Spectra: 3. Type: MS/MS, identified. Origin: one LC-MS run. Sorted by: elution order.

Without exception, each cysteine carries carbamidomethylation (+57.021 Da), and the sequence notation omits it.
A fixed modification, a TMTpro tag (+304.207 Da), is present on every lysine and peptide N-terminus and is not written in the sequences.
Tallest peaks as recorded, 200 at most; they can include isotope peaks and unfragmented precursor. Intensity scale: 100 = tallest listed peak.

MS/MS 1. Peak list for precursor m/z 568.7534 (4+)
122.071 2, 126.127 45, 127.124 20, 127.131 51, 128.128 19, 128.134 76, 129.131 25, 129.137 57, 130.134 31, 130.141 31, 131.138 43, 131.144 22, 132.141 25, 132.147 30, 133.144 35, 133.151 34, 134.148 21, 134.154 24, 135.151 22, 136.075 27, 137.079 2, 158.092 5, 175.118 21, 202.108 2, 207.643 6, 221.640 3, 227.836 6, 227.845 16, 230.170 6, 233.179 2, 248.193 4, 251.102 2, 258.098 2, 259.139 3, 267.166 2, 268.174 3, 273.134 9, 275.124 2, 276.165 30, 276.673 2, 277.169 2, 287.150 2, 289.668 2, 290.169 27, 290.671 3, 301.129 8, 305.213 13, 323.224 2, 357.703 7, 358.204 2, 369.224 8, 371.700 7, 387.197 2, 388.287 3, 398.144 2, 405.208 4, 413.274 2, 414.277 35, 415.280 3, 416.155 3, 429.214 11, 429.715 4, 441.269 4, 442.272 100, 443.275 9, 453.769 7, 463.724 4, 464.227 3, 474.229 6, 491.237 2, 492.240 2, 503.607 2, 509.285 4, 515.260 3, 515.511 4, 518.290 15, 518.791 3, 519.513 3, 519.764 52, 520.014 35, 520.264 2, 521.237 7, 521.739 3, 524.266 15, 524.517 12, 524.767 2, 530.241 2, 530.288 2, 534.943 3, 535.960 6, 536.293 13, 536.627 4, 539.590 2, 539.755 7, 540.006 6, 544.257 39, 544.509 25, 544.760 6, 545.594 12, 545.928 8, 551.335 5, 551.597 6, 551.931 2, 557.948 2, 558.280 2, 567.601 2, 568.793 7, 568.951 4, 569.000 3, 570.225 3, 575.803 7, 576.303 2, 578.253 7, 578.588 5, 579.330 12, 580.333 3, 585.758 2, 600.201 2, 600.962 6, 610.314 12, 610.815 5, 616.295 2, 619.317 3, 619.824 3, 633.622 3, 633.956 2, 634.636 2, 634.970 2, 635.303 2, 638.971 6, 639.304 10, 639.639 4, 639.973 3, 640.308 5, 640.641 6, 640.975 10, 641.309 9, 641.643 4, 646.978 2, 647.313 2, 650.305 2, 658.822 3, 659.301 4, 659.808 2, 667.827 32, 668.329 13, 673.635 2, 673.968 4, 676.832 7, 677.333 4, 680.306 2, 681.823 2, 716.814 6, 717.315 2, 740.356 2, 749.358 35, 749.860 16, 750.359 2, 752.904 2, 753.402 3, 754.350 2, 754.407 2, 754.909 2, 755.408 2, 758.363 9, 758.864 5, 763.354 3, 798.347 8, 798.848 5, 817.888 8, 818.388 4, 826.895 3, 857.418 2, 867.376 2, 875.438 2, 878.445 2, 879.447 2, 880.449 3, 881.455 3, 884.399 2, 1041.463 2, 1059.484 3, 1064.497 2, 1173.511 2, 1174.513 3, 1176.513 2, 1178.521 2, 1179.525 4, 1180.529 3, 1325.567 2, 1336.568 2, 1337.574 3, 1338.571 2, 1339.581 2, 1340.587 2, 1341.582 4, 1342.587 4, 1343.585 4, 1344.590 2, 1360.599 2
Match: HHYDS(ph)DEKS(ph)ETR
Confidence: 99%
Stretches of unproven order: S5-S9
Labelled peaks: 175.118 = y1, 276.165 = y2, 405.208 = y3, 442.272 = b1, 221.640 = b1 2+, 579.330 = b2, 290.169 = b2 2+, 371.700 = b3 2+, 857.418 = b4, 429.214 = b4 2+, 158.092 = y1-NH3, 259.139 = y2-NH3, 387.197 = y3-H2O, 474.229 = y4-H3PO4, 453.769 = y5-H3PO4 2+, 518.290 = y6-H3PO4 2+, 575.803 = y7-H3PO4 2+, 659.301 = y8-H3PO4 2+, 716.814 = y9-H3PO4 2+, 798.347 = y10-H3PO4 2+, 463.724 = b5-H3PO4 2+, 1041.463 = b6-H3PO4, 521.237 = b6-H3PO4 2+, 585.758 = b7-H3PO4 2+, 414.277 = a1, 551.335 = a2, 544.257 = precursor-H3PO4 4+, 273.134 = internal-HY-CO, 301.129 = internal-HY, 416.155 = internal-HYD, 136.075 = Y immonium, 305.213 = cleaved tag, 126.127 = reporter, 127.124 = reporter, 127.131 = reporter, 128.128 = reporter, 128.134 = reporter, 129.131 = reporter, 129.137 = reporter, 130.134 = reporter, 130.141 = reporter, 131.138 = reporter, 131.144 = reporter, 132.141 = reporter, 132.147 = reporter, 133.144 = reporter, 133.151 = reporter, 134.148 = reporter, 134.154 = reporter, 135.151 = reporter, 137.079 = Y immonium isotope, 277.169 = y2 isotope, 290.671 = b2 2+ isotope, 415.280 = a1 isotope, 429.715 = b4 2+ isotope, 443.275 = b1 isotope, 464.227 = b5-H3PO4 2+ isotope, 518.791 = y6-H3PO4 2+ isotope, 521.739 = b6-H3PO4 2+ isotope, 544.509 = precursor-H3PO4 4+ isotope, 544.760 = precursor-H3PO4 4+ 2nd isotope, 576.303 = y7-H3PO4 2+ isotope, 580.333 = b2 isotope, 659.808 = y8-H3PO4 2+ isotope, 717.315 = y9-H3PO4 2+ isotope, 798.848 = y10-H3PO4 2+ isotope

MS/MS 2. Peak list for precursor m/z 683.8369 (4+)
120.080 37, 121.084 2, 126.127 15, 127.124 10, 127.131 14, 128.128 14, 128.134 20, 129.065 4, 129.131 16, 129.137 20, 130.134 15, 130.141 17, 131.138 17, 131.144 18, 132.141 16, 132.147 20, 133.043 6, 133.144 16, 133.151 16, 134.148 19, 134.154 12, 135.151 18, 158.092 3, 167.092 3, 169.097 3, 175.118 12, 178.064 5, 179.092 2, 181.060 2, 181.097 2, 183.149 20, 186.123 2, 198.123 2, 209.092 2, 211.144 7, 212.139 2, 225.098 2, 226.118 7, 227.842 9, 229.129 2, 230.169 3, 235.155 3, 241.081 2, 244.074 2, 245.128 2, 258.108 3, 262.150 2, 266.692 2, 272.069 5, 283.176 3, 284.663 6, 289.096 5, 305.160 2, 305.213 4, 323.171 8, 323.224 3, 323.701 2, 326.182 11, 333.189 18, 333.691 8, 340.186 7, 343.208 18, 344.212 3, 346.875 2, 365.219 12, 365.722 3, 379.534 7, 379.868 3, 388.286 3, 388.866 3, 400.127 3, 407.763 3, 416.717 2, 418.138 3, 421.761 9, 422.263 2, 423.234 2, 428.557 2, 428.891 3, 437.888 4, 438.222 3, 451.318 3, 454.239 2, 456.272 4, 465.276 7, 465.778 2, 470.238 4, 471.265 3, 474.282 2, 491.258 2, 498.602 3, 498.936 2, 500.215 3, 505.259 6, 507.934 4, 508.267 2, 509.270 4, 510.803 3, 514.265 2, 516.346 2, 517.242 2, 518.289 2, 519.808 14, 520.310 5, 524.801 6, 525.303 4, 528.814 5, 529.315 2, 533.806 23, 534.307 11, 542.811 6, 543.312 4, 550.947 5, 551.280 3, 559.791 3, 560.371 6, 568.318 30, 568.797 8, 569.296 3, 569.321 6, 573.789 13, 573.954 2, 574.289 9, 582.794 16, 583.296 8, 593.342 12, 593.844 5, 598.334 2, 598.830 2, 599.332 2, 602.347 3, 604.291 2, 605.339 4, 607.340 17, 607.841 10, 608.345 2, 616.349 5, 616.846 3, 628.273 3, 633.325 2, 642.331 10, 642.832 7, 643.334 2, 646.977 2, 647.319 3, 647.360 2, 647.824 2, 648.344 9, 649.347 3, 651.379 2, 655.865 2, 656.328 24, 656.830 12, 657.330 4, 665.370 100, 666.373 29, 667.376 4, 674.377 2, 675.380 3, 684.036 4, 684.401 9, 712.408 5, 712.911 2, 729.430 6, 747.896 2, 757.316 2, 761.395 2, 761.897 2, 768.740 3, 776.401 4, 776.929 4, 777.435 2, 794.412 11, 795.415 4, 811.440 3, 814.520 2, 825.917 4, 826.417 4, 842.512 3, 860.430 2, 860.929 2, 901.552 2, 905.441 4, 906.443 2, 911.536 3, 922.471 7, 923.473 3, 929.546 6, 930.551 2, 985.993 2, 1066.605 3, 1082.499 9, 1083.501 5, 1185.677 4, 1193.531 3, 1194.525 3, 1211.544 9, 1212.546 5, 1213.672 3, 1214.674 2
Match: RANT(ph)LSHFPIECQEPPQPAR
Confidence: 99%
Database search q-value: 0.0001
Stretches of unproven order: R1-N3, T4-S6, P18-A19
Labelled peaks: 175.118 = y1, 343.208 = y3, 471.265 = y4, 568.318 = y5, 284.663 = y5 2+, 665.370 = y6, 333.189 = y6 2+, 794.412 = y7, 922.471 = y8, 1082.499 = y9, 1211.544 = y10, 323.701 = b3 2+, 514.265 = b6 2+, 582.794 = b7 2+, 388.866 = b7 3+, 656.328 = b8 2+, 437.888 = b8 3+, 470.238 = b9 3+, 761.395 = b10 2+, 507.934 = b10 3+, 825.917 = b11 2+, 550.947 = b11 3+, 604.291 = b12 3+, 646.977 = b13 3+, 158.092 = y1-NH3, 229.129 = y2-NH3, 326.182 = y3-NH3, 454.239 = y4-NH3, 648.344 = y6-NH3, 776.401 = y7-H2O, 905.441 = y8-NH3, 1193.531 = y10-H2O, 729.430 = b4-H3PO4, 365.219 = b4-H3PO4 2+, 842.512 = b5-H3PO4, 421.761 = b5-H3PO4 2+, 929.546 = b6-H3PO4, 465.276 = b6-H3PO4 2+, 505.259 = b6-H2O 2+, 1066.605 = b7-H3PO4, 533.806 = b7-H3PO4 2+, 573.789 = b7-H2O 2+, 1213.672 = b8-H3PO4, 607.340 = b8-H3PO4 2+, 655.865 = b9-H3PO4 2+, 712.408 = b10-H3PO4 2+, 776.929 = b11-H3PO4 2+, 169.097 = internal-PA, 183.149 = internal-PI-CO, 198.123 = internal-PQ-CO, 211.144 = internal-PI, 225.098 = internal-SH, 226.118 = internal-PQ, 245.128 = internal-FP, 258.108 = internal-QE, 289.096 = internal-CQ, 323.171 = internal-PPQ, 340.186 = internal-PIE, 400.127 = internal-ECQ-H2O, 418.138 = internal-ECQ, 491.258 = internal-PPQPA, 500.215 = internal-PIEC, 628.273 = internal-PIECQ, 757.316 = internal-PIECQE, 120.080 = F immonium, 133.043 = C(cam) immonium, 305.213 = cleaved tag, 126.127 = reporter, 127.124 = reporter, 127.131 = reporter, 128.128 = reporter, 128.134 = reporter, 129.131 = reporter, 129.137 = reporter, 130.134 = reporter, 130.141 = reporter, 131.138 = reporter, 131.144 = reporter, 132.141 = reporter, 132.147 = reporter, 133.144 = reporter, 133.151 = reporter, 134.148 = reporter, 134.154 = reporter, 135.151 = reporter, 121.084 = F immonium isotope, 333.691 = y6 2+ isotope, 344.212 = y3 isotope, 365.722 = b4-H3PO4 2+ isotope, 422.263 = b5-H3PO4 2+ isotope, 438.222 = b8 3+ isotope, 465.778 = b6-H3PO4 2+ isotope, 508.267 = b10 3+ isotope, 534.307 = b7-H3PO4 2+ isotope, 551.280 = b11 3+ isotope, 569.321 = y5 isotope, 574.289 = b7-H2O 2+ isotope, 583.296 = b7 2+ isotope, 607.841 = b8-H3PO4 2+ isotope, 608.345 = b8-H3PO4 2+ 2nd isotope, 649.347 = y6-NH3 isotope, 656.830 = b8 2+ isotope, 657.330 = b8 2+ 2nd isotope, 666.373 = y6 isotope, 667.376 = y6 2nd isotope, 712.911 = b10-H3PO4 2+ isotope, 761.897 = b10 2+ isotope, 777.435 = b11-H3PO4 2+ isotope, 795.415 = y7 isotope, 826.417 = b11 2+ isotope, 906.443 = y8-NH3 isotope, 923.473 = y8 isotope, 930.551 = b6-H3PO4 isotope, 1083.501 = y9 isotope, 1194.525 = y10-H2O isotope, 1212.546 = y10 isotope, 1214.674 = b8-H3PO4 isotope

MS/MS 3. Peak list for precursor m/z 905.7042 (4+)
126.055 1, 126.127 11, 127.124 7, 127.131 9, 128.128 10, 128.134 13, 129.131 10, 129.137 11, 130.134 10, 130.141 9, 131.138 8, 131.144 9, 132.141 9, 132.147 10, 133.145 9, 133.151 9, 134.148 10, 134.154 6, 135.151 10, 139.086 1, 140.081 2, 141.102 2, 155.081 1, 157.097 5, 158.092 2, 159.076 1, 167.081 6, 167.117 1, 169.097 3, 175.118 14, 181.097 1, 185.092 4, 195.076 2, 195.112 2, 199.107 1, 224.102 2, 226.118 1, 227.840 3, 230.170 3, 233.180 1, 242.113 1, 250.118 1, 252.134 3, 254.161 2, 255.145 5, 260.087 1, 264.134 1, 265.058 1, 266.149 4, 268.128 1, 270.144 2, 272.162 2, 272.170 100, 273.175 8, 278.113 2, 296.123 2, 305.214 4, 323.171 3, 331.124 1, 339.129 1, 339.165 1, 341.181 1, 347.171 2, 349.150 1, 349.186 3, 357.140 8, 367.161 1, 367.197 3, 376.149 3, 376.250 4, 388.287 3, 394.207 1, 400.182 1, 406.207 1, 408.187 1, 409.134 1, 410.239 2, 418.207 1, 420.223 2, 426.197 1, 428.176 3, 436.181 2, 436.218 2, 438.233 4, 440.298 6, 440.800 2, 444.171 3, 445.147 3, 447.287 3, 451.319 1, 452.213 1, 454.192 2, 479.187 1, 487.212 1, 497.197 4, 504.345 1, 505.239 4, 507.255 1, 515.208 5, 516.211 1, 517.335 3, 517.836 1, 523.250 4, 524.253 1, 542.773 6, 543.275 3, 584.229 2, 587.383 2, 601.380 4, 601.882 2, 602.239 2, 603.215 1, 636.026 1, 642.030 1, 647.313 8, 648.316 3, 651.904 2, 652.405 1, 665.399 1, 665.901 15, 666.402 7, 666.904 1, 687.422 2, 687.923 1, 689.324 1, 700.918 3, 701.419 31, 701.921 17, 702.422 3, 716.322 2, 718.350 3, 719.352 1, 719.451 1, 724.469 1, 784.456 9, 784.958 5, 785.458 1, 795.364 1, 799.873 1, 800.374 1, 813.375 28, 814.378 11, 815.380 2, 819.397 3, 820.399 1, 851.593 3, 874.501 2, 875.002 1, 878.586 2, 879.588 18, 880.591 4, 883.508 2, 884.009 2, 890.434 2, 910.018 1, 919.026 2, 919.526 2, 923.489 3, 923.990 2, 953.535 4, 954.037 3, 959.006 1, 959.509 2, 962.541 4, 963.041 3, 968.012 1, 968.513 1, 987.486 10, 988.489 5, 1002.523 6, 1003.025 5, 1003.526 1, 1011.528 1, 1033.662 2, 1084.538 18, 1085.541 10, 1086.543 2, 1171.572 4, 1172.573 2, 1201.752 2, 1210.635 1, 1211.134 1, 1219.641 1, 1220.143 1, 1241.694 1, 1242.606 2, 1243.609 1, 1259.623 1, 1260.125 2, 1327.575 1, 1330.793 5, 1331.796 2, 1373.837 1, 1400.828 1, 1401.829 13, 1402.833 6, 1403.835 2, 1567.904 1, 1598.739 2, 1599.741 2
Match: AAKPGPAEAPS(ph)PTASPSGDASPPATAPYDPR
Confidence: 98%
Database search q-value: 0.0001
Stretches of unproven order: P4-G5, P6-A7, P10-A14, P16-D19, P27-D29
Labelled peaks: 175.118 = y1, 272.170 = y2, 647.313 = y5, 718.350 = y6, 819.397 = y7, 890.434 = y8, 987.486 = y9, 1084.538 = y10, 542.773 = y10 2+, 1171.572 = y11, 1242.606 = y12, 1598.739 = y16, 799.873 = y16 2+, 376.250 = b1, 447.287 = b2, 879.588 = b3, 440.298 = b3 2+, 1033.662 = b5, 517.335 = b5 2+, 1201.752 = b7, 601.380 = b7 2+, 1330.793 = b8, 665.901 = b8 2+, 1401.829 = b9, 701.419 = b9 2+, 968.012 = b14 2+, 1011.528 = b15 2+, 158.092 = y1-NH3, 254.161 = y2-H2O, 255.145 = y2-NH3, 1567.904 = b11-H3PO4, 784.456 = b11-H3PO4 2+, 883.508 = b13-H3PO4 2+, 923.489 = b13-H2O 2+, 919.026 = b14-H3PO4 2+, 959.006 = b14-H2O 2+, 962.541 = b15-H3PO4 2+, 1002.523 = b15-H2O 2+, 1219.641 = b21-H3PO4 2+, 1259.623 = b21-H2O 2+, 851.593 = a3, 1373.837 = a9, 141.102 = internal-PA-CO, 155.081 = internal-PG, 157.097 = internal-SP-CO, 159.076 = internal-AS, 167.081 = internal-SP-H2O, 167.117 = internal-PP-CO, 169.097 = internal-PA, 181.097 = internal-PT-H2O, 185.092 = internal-SP, 195.112 = internal-PP, 199.107 = internal-PT, 224.102 = internal-PSG-H2O, 226.118 = internal-GPA, 242.113 = internal-PSG, 252.134 = internal-PGP, 260.087 = internal-SGD, 265.058 = internal-PS(ph), 266.149 = internal-PPA, 270.144 = internal-PTA, 323.171 = internal-PGPA, 331.124 = internal-SGDA, 341.181 = internal-PATA, 357.140 = internal-PSGD, 367.197 = internal-PPAT, 376.149 = internal-PYD, 428.176 = internal-PSGDA, 438.233 = internal-PPATA, 452.213 = internal-PGPAE, 504.345 = internal-AK, 515.208 = internal-PSGDAS, 523.250 = internal-PGPAEA, 587.383 = internal-KPG, 305.214 = cleaved tag, 126.127 = reporter, 127.124 = reporter, 127.131 = reporter, 128.128 = reporter, 128.134 = reporter, 129.131 = reporter, 129.137 = reporter, 130.134 = reporter, 130.141 = reporter, 131.138 = reporter, 131.144 = reporter, 132.141 = reporter, 132.147 = reporter, 133.145 = reporter, 133.151 = reporter, 134.148 = reporter, 134.154 = reporter, 135.151 = reporter, 273.175 = y2 isotope, 440.800 = b3 2+ isotope, 516.211 = internal-PSGDAS isotope, 517.836 = b5 2+ isotope, 524.253 = internal-PGPAEA isotope, 543.275 = y10 2+ isotope, 601.882 = b7 2+ isotope, 648.316 = y5 isotope, 666.402 = b8 2+ isotope, 666.904 = b8 2+ 2nd isotope, 701.921 = b9 2+ isotope, 702.422 = b9 2+ 2nd isotope, 719.352 = y6 isotope, 784.958 = b11-H3PO4 2+ isotope, 785.458 = b11-H3PO4 2+ 2nd isotope, 800.374 = y16 2+ isotope, 820.399 = y7 isotope, 880.591 = b3 isotope, 884.009 = b13-H3PO4 2+ isotope, 919.526 = b14-H3PO4 2+ isotope, 923.990 = b13-H2O 2+ isotope, 959.509 = b14-H2O 2+ isotope, 963.041 = b15-H3PO4 2+ isotope, 968.513 = b14 2+ isotope, 988.489 = y9 isotope, 1003.025 = b15-H2O 2+ isotope, 1003.526 = b15-H2O 2+ 2nd isotope, 1085.541 = y10 isotope, 1086.543 = y10 2nd isotope, 1172.573 = y11 isotope, 1220.143 = b21-H3PO4 2+ isotope, 1243.609 = y12 isotope, 1260.125 = b21-H2O 2+ isotope, 1331.796 = b8 isotope, 1402.833 = b9 isotope, 1403.835 = b9 2nd isotope, 1599.741 = y16 isotope

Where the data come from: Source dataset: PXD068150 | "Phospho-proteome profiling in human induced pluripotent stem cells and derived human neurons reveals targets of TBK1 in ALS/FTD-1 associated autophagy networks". The biological material was derived from Homo sapiens. Conditions of this sample: method: TMTpro 18-plex, Orbitrap HCD MS2. The protease here was trypsin. Fragmentation = HCD.